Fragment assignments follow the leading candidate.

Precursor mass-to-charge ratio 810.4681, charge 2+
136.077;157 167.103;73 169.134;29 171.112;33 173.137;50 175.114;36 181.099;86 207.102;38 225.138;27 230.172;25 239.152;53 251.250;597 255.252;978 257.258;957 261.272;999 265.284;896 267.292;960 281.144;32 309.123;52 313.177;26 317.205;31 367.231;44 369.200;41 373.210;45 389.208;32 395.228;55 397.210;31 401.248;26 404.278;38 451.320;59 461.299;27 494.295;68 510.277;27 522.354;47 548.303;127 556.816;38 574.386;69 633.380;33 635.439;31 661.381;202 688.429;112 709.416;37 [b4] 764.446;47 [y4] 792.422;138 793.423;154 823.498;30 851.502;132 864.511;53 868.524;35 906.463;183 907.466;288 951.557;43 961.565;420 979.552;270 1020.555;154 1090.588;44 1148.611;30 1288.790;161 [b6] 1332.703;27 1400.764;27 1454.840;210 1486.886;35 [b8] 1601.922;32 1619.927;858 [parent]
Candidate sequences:
#1 [TMTpro]-FGSLFK[TMTpro]PTD, 45%
Neutral mass: 1618.922 Da

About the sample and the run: Origin (species): Cricetulus griseus. Experimental condition: run type: fraction series; strain: CHO-K1 GS; material: cells; extract: tryptic peptides, high pH reversed-phase fraction; fraction: fraction 4. The protease used was trypsin. Instrument | timsTOF Pro.